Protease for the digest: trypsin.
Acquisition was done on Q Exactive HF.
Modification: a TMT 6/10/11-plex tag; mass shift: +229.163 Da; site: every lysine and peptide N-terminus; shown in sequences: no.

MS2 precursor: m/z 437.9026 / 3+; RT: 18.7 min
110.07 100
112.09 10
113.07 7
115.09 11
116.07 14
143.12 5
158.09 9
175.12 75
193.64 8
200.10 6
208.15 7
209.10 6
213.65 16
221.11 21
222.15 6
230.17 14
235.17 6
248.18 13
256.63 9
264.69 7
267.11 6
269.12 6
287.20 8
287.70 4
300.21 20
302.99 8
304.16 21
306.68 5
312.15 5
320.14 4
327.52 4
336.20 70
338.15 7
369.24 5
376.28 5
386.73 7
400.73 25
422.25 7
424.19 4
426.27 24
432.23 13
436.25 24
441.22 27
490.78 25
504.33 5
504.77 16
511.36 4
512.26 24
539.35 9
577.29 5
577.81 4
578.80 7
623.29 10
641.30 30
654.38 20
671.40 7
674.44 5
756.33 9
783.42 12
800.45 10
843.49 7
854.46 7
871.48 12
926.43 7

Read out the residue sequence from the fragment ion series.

The precursor m/z of 437.9026 at charge 3+ translates to a neutral mass of 1310.686 Da.

Reading from the C-terminal end, the y series starts at water plus a proton (19.018):
y1 175.12: +156.10 = R
y2 304.16: +129.04 = E
y3 441.22: +137.06 = H
y4 512.26: +71.04 = A
y5 641.30: +129.04 = E
y6 756.33: +115.03 = D
y8 926.43: +170.10 = maybe A + V, or G + L/I; order not shown
Step from the final y ion to the whole peptide (MH+): 385.26 = R with the terminal +229.16

b ladder, read from the N-terminal end, beginning with a proton (1.007):
b ion 671.40: +670.39 = an open gap
b ion 800.45: +129.05 = E
b ion 871.48: +71.03 = A
Step from the last b ion to MH+ less water: 422.20 = an open gap

That gives R(170.10 Da)DEAHER; these steps do not settle the rest.

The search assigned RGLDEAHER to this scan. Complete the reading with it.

170.10 = GL (calculated 170.106)
Calculated mass 1310.689 Da; observed 1310.686 Da.

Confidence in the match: 99%
Peak annotations: 110.07: immonium H | 112.09: immonium R-NH3 | 158.09: y1-NH3 | 175.12: y1 | 193.64: b1^2 | 209.10: int AH | 221.11: y3^2 | 222.15: b2^2 | 230.17: whole tag | 256.63: y4^2 | 267.11: int HE | 304.16: y2 | 312.15: y5-H2O^2 | 320.14: int EAH-H2O | 336.20: b4^2 | 338.15: int EAH | 400.73: b5^2 | 424.19: y3-NH3 | 426.27: b2-NH3 | 432.23: precursor-NH3^3 | 436.25: b6^2 | 441.22: y3 | 504.77: b7^2 | 512.26: y4 | 539.35: b3-NH3 | 623.29: y5-H2O | 641.30: y5 | 654.38: b4-NH3 | 671.40: b4 | 756.33: y6 | 783.42: b5-NH3 | 800.45: b5 | 843.49: a6 | 854.46: b6-NH3 | 871.48: b6 | 926.43: y8